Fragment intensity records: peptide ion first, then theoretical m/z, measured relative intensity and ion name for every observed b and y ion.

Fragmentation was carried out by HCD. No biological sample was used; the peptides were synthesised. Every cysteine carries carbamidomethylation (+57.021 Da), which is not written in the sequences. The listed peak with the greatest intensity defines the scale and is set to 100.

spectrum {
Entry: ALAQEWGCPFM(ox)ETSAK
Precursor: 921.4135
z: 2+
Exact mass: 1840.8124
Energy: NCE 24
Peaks
MZ:147.113, height:11, assignment:y1;
MZ:185.128, height:25, assignment:b2;
MZ:218.150, height:5, assignment:y2;
MZ:256.166, height:14, assignment:b3;
MZ:305.182, height:15, assignment:y3;
MZ:384.224, height:18, assignment:b4;
MZ:406.230, height:15, assignment:y4;
MZ:513.267, height:41, assignment:b5;
MZ:535.272, height:10, assignment:y5;
MZ:665.284, height:8, assignment:y11 2+;
MZ:682.308, height:16, assignment:y6;
MZ:699.346, height:28, assignment:b6;
MZ:729.805, height:5, assignment:y12 2+;
MZ:756.367, height:19, assignment:b7;
MZ:793.834, height:12, assignment:y13 2+;
MZ:829.353, height:19, assignment:y14 2+;
MZ:916.398, height:24, assignment:b8;
MZ:926.429, height:100, assignment:y8;
MZ:1086.459, height:29, assignment:y9;
MZ:1143.481, height:95, assignment:y10;
MZ:1329.560, height:63, assignment:y11;
MZ:1458.603, height:30, assignment:y12;
MZ:1586.661, height:4, assignment:y13
}

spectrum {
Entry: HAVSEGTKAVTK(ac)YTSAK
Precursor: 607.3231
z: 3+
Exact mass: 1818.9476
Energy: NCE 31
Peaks
MZ:147.113, height:27, assignment:y1;
MZ:209.103, height:91, assignment:b2;
MZ:218.150, height:13, assignment:y2;
MZ:305.182, height:18, assignment:y3;
MZ:308.172, height:26, assignment:b3;
MZ:395.204, height:3, assignment:b4;
MZ:405.709, height:4, assignment:b8 2+;
MZ:406.230, height:21, assignment:y4;
MZ:420.727, height:2, assignment:y7 2+;
MZ:441.227, height:46, assignment:b9 2+;
MZ:470.261, height:3, assignment:y8 2+;
MZ:490.762, height:23, assignment:b10 2+;
MZ:524.246, height:16, assignment:b5;
MZ:541.285, height:3, assignment:b11 2+;
MZ:569.293, height:26, assignment:y5;
MZ:569.827, height:16, assignment:y10 2+;
MZ:581.268, height:14, assignment:b6;
MZ:626.338, height:11, assignment:b12 2+;
MZ:648.862, height:21, assignment:y12 2+;
MZ:682.315, height:34, assignment:b7;
MZ:707.870, height:5, assignment:b13 2+;
MZ:713.383, height:5, assignment:y13 2+;
MZ:739.398, height:31, assignment:y6;
MZ:756.899, height:49, assignment:y14 2+;
MZ:806.433, height:100, assignment:y15 2+;
MZ:810.410, height:11, assignment:b8;
MZ:840.446, height:91, assignment:y7;
MZ:841.952, height:81, assignment:y16 2+;
MZ:939.515, height:64, assignment:y8;
MZ:1010.552, height:70, assignment:y9;
MZ:1138.647, height:7, assignment:y10
}

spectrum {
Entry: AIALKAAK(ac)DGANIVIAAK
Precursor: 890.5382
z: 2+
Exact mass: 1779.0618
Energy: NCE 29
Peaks
MZ:147.113, height:28, assignment:y1;
MZ:185.128, height:35, assignment:b2;
MZ:218.150, height:24, assignment:y2;
MZ:256.166, height:90, assignment:b3;
MZ:289.187, height:48, assignment:y3;
MZ:369.250, height:34, assignment:b4;
MZ:402.271, height:33, assignment:y4;
MZ:501.340, height:25, assignment:y5;
MZ:568.382, height:41, assignment:b6;
MZ:583.830, height:30, assignment:b12 2+;
MZ:639.419, height:25, assignment:b7;
MZ:640.372, height:66, assignment:b13 2+;
MZ:689.906, height:24, assignment:b14 2+;
MZ:706.417, height:33, assignment:y14 2+;
MZ:762.959, height:27, assignment:y15 2+;
MZ:798.478, height:29, assignment:y16 2+;
MZ:809.524, height:20, assignment:b8;
MZ:856.525, height:44, assignment:y9;
MZ:924.551, height:27, assignment:b9;
MZ:971.552, height:38, assignment:y10;
MZ:1052.610, height:7, assignment:b11;
MZ:1141.658, height:41, assignment:y11;
MZ:1166.653, height:23, assignment:b12;
MZ:1212.695, height:50, assignment:y12;
MZ:1283.732, height:100, assignment:y13;
MZ:1378.805, height:21, assignment:b14;
MZ:1411.827, height:21, assignment:y14
}

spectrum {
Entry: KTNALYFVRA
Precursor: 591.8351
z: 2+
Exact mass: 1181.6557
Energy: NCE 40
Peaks
MZ:230.150, height:14, assignment:b2;
MZ:246.156, height:21, assignment:y2;
MZ:344.193, height:5, assignment:b3;
MZ:345.224, height:17, assignment:y3;
MZ:415.230, height:5, assignment:b4;
MZ:492.293, height:43, assignment:y4;
MZ:528.314, height:5, assignment:b5;
MZ:655.356, height:93, assignment:y5;
MZ:691.377, height:5, assignment:b6;
MZ:768.440, height:79, assignment:y6;
MZ:839.477, height:55, assignment:y7;
MZ:937.514, height:5, assignment:b8;
MZ:953.520, height:100, assignment:y8;
MZ:1054.568, height:95, assignment:y9
}

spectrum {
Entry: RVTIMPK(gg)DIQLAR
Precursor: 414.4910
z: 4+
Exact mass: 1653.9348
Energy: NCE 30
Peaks
MZ:175.119, height:9, assignment:y1;
MZ:246.156, height:7, assignment:y2;
MZ:256.177, height:3, assignment:b2;
MZ:357.224, height:18, assignment:b3;
MZ:359.240, height:14, assignment:y3;
MZ:470.309, height:67, assignment:b4;
MZ:470.773, height:4, assignment:b7 2+;
MZ:479.277, height:2, assignment:y7 2+;
MZ:487.299, height:7, assignment:y4;
MZ:500.285, height:2, assignment:y12 3+;
MZ:527.804, height:100, assignment:y8 2+;
MZ:593.324, height:2, assignment:y9 2+;
MZ:600.383, height:7, assignment:y5;
MZ:601.349, height:9, assignment:b5;
MZ:715.410, height:18, assignment:y6;
MZ:940.540, height:2, assignment:b7;
MZ:957.548, height:10, assignment:y7
}

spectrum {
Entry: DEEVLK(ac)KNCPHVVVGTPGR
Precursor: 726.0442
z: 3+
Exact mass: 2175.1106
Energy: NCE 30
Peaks
MZ:175.119, height:6, assignment:y1;
MZ:245.077, height:47, assignment:b2;
MZ:329.193, height:16, assignment:y3;
MZ:374.119, height:94, assignment:b3;
MZ:430.241, height:6, assignment:y4;
MZ:461.267, height:8, assignment:y9 2+;
MZ:473.188, height:41, assignment:b4;
MZ:487.262, height:39, assignment:y5;
MZ:509.793, height:17, assignment:y10 2+;
MZ:579.777, height:6, assignment:b9 2+;
MZ:586.331, height:42, assignment:y6;
MZ:589.809, height:12, assignment:y11 2+;
MZ:646.830, height:27, assignment:y12 2+;
MZ:685.399, height:100, assignment:y7;
MZ:696.832, height:54, assignment:b11 2+;
MZ:710.878, height:76, assignment:y13 2+;
MZ:746.367, height:27, assignment:b12 2+;
MZ:756.377, height:12, assignment:b6;
MZ:784.468, height:45, assignment:y8;
MZ:795.930, height:91, assignment:y14 2+;
MZ:845.435, height:8, assignment:b14 2+;
MZ:852.472, height:82, assignment:y15 2+;
MZ:902.007, height:28, assignment:y16 2+;
MZ:921.526, height:11, assignment:y9;
MZ:966.528, height:12, assignment:y17 2+;
MZ:998.515, height:7, assignment:b8;
MZ:1018.579, height:24, assignment:y10;
MZ:1158.546, height:11, assignment:b9;
MZ:1178.610, height:7, assignment:y11;
MZ:1292.653, height:9, assignment:y12;
MZ:1420.748, height:3, assignment:y13
}

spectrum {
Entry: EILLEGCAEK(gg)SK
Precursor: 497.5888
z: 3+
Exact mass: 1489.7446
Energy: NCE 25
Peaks
MZ:147.113, height:6, assignment:y1;
MZ:234.145, height:15, assignment:y2;
MZ:238.645, height:1, assignment:y3 2+;
MZ:243.134, height:34, assignment:b2;
MZ:338.685, height:5, assignment:y5 2+;
MZ:356.218, height:16, assignment:b3;
MZ:418.700, height:14, assignment:y6 2+;
MZ:447.211, height:44, assignment:y7 2+;
MZ:469.302, height:3, assignment:b4;
MZ:476.283, height:29, assignment:y3;
MZ:511.732, height:68, assignment:y8 2+;
MZ:568.274, height:100, assignment:y9 2+;
MZ:598.345, height:3, assignment:b5;
MZ:605.325, height:34, assignment:y4;
MZ:624.816, height:63, assignment:y10 2+;
MZ:655.366, height:2, assignment:b6;
MZ:676.362, height:43, assignment:y5;
MZ:681.358, height:48, assignment:y11 2+;
MZ:815.397, height:1, assignment:b7;
MZ:836.393, height:5, assignment:y6;
MZ:893.415, height:25, assignment:y7;
MZ:1022.457, height:13, assignment:y8
}

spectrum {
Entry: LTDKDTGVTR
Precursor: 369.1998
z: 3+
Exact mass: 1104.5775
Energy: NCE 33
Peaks
MZ:175.119, height:16, assignment:y1;
MZ:215.139, height:3, assignment:b2;
MZ:276.167, height:22, assignment:y2;
MZ:375.235, height:8, assignment:y3;
MZ:388.717, height:20, assignment:y7 2+;
MZ:432.257, height:33, assignment:y4;
MZ:446.230, height:10, assignment:y8 2+;
MZ:496.754, height:11, assignment:y9 2+;
MZ:533.304, height:70, assignment:y5;
MZ:648.331, height:100, assignment:y6;
MZ:731.357, height:2, assignment:b7;
MZ:776.426, height:18, assignment:y7;
MZ:891.453, height:3, assignment:y8
}

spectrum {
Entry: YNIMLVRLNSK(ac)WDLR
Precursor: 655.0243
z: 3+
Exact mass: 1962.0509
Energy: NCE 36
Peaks
MZ:175.119, height:17, assignment:y1;
MZ:278.114, height:61, assignment:b2;
MZ:288.203, height:100, assignment:y2;
MZ:391.198, height:8, assignment:b3;
MZ:403.230, height:2, assignment:y3;
MZ:589.309, height:3, assignment:y4;
MZ:615.341, height:7, assignment:y9 2+;
MZ:664.875, height:14, assignment:y10 2+;
MZ:721.417, height:32, assignment:y11 2+;
MZ:759.415, height:2, assignment:y5;
MZ:786.938, height:51, assignment:y12 2+;
MZ:843.480, height:40, assignment:y13 2+;
MZ:846.447, height:2, assignment:y6;
MZ:900.501, height:15, assignment:y14 2+;
MZ:960.490, height:6, assignment:y7;
MZ:1073.574, height:6, assignment:y8
}

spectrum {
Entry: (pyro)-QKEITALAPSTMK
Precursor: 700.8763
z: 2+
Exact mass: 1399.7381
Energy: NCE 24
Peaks
MZ:147.113, height:12, assignment:y1;
MZ:240.134, height:29, assignment:b2;
MZ:278.153, height:5, assignment:y2;
MZ:369.177, height:34, assignment:b3;
MZ:379.201, height:3, assignment:y3;
MZ:466.233, height:3, assignment:y4;
MZ:482.261, height:62, assignment:b4;
MZ:563.286, height:85, assignment:y5;
MZ:583.309, height:23, assignment:b5;
MZ:634.323, height:91, assignment:y6;
MZ:654.346, height:26, assignment:b6;
MZ:747.407, height:58, assignment:y7;
MZ:767.430, height:34, assignment:b7;
MZ:818.444, height:64, assignment:y8;
MZ:838.467, height:28, assignment:b8;
MZ:919.492, height:100, assignment:y9;
MZ:1032.576, height:21, assignment:y10;
MZ:1123.599, height:3, assignment:b11;
MZ:1161.618, height:17, assignment:y11;
MZ:1254.640, height:4, assignment:b12
}

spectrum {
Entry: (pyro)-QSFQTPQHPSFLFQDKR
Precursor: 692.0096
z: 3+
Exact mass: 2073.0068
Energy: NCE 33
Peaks
MZ:175.119, height:19, assignment:y1;
MZ:199.071, height:2, assignment:b2;
MZ:303.214, height:82, assignment:y2;
MZ:346.140, height:12, assignment:b3;
MZ:347.188, height:6, assignment:y5 2+;
MZ:418.241, height:6, assignment:y3;
MZ:474.198, height:12, assignment:b4;
MZ:520.780, height:4, assignment:y8 2+;
MZ:546.299, height:12, assignment:y4;
MZ:569.306, height:24, assignment:y9 2+;
MZ:575.246, height:21, assignment:b5;
MZ:637.836, height:30, assignment:y10 2+;
MZ:693.368, height:32, assignment:y5;
MZ:701.865, height:3, assignment:y11 2+;
MZ:750.391, height:58, assignment:y12 2+;
MZ:800.915, height:28, assignment:y13 2+;
MZ:806.452, height:9, assignment:y6;
MZ:953.520, height:7, assignment:y7;
MZ:1040.552, height:14, assignment:y8;
MZ:1137.605, height:100, assignment:y9;
MZ:1274.664, height:11, assignment:y10
}

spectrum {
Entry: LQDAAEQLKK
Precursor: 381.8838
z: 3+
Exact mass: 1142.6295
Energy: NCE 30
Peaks
MZ:147.113, height:58, assignment:y1;
MZ:242.150, height:29, assignment:b2;
MZ:275.208, height:46, assignment:y2;
MZ:323.200, height:7, assignment:y5 2+;
MZ:357.177, height:13, assignment:b3;
MZ:358.719, height:39, assignment:y6 2+;
MZ:388.292, height:29, assignment:y3;
MZ:394.237, height:43, assignment:y7 2+;
MZ:428.214, height:7, assignment:b4;
MZ:451.751, height:40, assignment:y8 2+;
MZ:499.251, height:4, assignment:b5;
MZ:515.780, height:13, assignment:y9 2+;
MZ:516.350, height:33, assignment:y4;
MZ:645.393, height:70, assignment:y5;
MZ:716.430, height:100, assignment:y6;
MZ:787.467, height:28, assignment:y7;
MZ:902.494, height:15, assignment:y8
}

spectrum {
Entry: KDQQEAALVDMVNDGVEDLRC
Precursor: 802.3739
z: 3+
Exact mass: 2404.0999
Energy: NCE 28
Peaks
MZ:179.048, height:23, assignment:y1;
MZ:244.129, height:3, assignment:b2;
MZ:315.148, height:1, assignment:b5 2+;
MZ:335.150, height:34, assignment:y2;
MZ:350.667, height:7, assignment:b6 2+;
MZ:372.188, height:3, assignment:b3;
MZ:386.185, height:19, assignment:b7 2+;
MZ:442.727, height:33, assignment:b8 2+;
MZ:448.234, height:59, assignment:y3;
MZ:492.261, height:26, assignment:b9 2+;
MZ:500.246, height:5, assignment:b4;
MZ:539.235, height:4, assignment:y9 2+;
MZ:549.775, height:30, assignment:b10 2+;
MZ:563.261, height:31, assignment:y4;
MZ:588.769, height:2, assignment:y10 2+;
MZ:615.295, height:9, assignment:b11 2+;
MZ:629.289, height:12, assignment:b5;
MZ:654.290, height:2, assignment:y11 2+;
MZ:664.829, height:4, assignment:b12 2+;
MZ:692.303, height:86, assignment:y5;
MZ:700.326, height:20, assignment:b6;
MZ:721.851, height:2, assignment:b13 2+;
MZ:771.363, height:71, assignment:b7;
MZ:779.364, height:4, assignment:b14 2+;
MZ:791.372, height:18, assignment:y6;
MZ:807.875, height:3, assignment:b15 2+;
MZ:848.393, height:75, assignment:y7;
MZ:884.447, height:70, assignment:b8;
MZ:963.420, height:44, assignment:y8;
MZ:983.516, height:30, assignment:b9;
MZ:1077.463, height:100, assignment:y9;
MZ:1098.543, height:72, assignment:b10;
MZ:1114.037, height:4, assignment:b20 2+;
MZ:1176.531, height:21, assignment:y10;
MZ:1229.583, height:32, assignment:b11;
MZ:1307.572, height:6, assignment:y11;
MZ:1328.651, height:10, assignment:b12;
MZ:1422.599, height:13, assignment:y12;
MZ:1442.694, height:2, assignment:b13;
MZ:1521.667, height:3, assignment:y13
}

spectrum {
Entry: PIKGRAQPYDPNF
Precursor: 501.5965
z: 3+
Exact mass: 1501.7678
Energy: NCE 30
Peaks
MZ:166.086, height:48, assignment:y1;
MZ:211.144, height:8, assignment:b2;
MZ:280.129, height:2, assignment:y2;
MZ:424.759, height:5, assignment:b8 2+;
MZ:506.290, height:10, assignment:b9 2+;
MZ:563.804, height:100, assignment:b10 2+;
MZ:612.330, height:9, assignment:b11 2+;
MZ:669.352, height:13, assignment:b12 2+;
MZ:751.457, height:10, assignment:b7;
MZ:1011.573, height:2, assignment:b9;
MZ:1126.600, height:4, assignment:b10
}